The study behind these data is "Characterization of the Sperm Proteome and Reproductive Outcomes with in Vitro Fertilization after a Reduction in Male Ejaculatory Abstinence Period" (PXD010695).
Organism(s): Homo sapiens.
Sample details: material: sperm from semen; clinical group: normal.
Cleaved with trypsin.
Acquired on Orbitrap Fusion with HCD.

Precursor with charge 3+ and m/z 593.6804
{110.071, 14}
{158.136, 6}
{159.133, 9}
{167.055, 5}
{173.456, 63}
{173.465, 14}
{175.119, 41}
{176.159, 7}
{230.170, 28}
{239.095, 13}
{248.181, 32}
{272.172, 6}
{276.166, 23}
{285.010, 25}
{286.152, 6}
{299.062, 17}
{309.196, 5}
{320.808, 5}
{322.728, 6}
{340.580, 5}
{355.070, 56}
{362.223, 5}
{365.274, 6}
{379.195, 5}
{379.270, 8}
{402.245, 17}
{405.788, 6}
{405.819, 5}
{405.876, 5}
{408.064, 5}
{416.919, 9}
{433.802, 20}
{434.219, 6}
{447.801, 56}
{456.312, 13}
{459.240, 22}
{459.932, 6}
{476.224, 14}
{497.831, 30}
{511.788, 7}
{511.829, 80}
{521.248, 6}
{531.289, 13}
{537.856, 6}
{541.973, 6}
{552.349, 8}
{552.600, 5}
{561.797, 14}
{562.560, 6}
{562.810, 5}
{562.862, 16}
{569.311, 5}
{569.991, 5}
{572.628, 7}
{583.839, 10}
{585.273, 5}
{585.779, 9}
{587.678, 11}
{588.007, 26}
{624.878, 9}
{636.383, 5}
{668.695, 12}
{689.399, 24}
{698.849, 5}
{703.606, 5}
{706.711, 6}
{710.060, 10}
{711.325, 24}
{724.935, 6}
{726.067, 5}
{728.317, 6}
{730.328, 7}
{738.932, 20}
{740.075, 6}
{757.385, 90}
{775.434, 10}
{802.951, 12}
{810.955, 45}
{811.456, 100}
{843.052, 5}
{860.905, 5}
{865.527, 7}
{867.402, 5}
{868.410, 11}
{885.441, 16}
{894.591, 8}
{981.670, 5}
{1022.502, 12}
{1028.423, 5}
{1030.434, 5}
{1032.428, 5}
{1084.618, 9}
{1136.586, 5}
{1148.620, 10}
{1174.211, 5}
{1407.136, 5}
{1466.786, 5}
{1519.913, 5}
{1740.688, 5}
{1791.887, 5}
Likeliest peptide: [TMT6plex]-GK[TMT6plex]LHQPEEVQR [0.99]
Modified residues: a TMT 6/10/11-plex tag on the N-terminus and a TMT 6/10/11-plex tag on K2
Theoretical neutral mass: 1778.0205 Da
Precursor mass error: -0.6 ppm
Explained intensity: 36%
Bonds covered: 8 of 10
From protein: Nucleoside diphosphate phosphatase ENTPD5 (ENTPD5, O75356)
Protein's organism: Homo sapiens
Neutral mass: 1778.019 Da
Order not fixed by the main ion series: G1-K2, P6-E7
Peak identities:
- 175.12: y1
- 402.25: y3
- 531.29: y4
- 757.39: y6
- 379.20: y6²⁺
- 885.44: y7
- 1022.50: y8
- 322.73: b2²⁺
- 379.27: b3²⁺
- 894.59: b4
- 447.80: b4²⁺
- 511.83: b5²⁺
- 624.88: b7²⁺
- 689.40: b8²⁺
- 738.93: b9²⁺
- 286.15: y2-NH3
- 868.41: y7-NH3
- 434.22: y7-H2O²⁺
- 587.68: parent-H2O³⁺
- 588.01: parent-NH3³⁺
- 110.07: imm H
- 230.17: whole tag